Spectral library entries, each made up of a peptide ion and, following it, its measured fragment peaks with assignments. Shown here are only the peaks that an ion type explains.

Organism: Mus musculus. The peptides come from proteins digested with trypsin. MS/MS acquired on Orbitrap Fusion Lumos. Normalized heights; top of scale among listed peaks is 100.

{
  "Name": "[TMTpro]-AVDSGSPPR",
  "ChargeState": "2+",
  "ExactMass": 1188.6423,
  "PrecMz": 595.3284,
  "peak_list": [[175.118,14,"y1"],[255.144,13,"y2-NH3"],[305.214,7,"intact tag"],[352.197,51,"y3-NH3"],[369.224,21,"y3"],[376.251,9,"b1"],[590.346,16,"b3"],[600.309,100,"y6"],[715.336,6,"y7"],[734.400,6,"b5"],[793.436,6,"a6"],[803.422,7,"b6-H2O"],[814.405,7,"y8"],[821.431,12,"b6"]]
}
Confidence: 99%

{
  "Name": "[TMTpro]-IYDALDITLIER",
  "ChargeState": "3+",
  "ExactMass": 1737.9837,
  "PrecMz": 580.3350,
  "peak_list": [[136.075,22,"immonium Y"],[175.119,29,"y1"],[201.123,12,"internal-LD-CO"],[215.139,9,"internal-IT"],[229.118,9,"internal-LD"],[305.214,34,"intact tag"],[390.303,10,"a1"],[417.245,19,"y3"],[418.298,44,"b1"],[530.330,30,"y4"],[631.377,71,"y5"],[696.388,100,"b3"],[744.461,34,"y6"],[767.425,77,"b4"],[859.487,70,"y7"],[972.571,9,"y8"],[995.535,40,"b6"]]
}
Confidence: 99%

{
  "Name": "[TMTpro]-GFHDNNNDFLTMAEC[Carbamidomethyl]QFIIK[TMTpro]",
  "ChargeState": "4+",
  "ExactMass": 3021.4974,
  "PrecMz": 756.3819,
  "peak_list": [[110.071,30,"immonium H"],[120.080,55,"immonium F"],[289.096,8,"internal-C[Carbamidomethyl]Q"],[305.214,32,"intact tag"],[451.320,100,"y1"],[509.304,9,"b2"],[552.264,12,"b7++"],[564.404,55,"y2"],[646.363,14,"b3"],[677.488,12,"y3"],[790.377,9,"b11++"],[1201.518,33,"b8-NH3"],[1218.545,98,"b8"],[1337.620,21,"a9"],[1365.615,49,"b9"],[1478.697,22,"b10"],[1561.735,35,"b11-H2O"]]
}
Confidence: 99%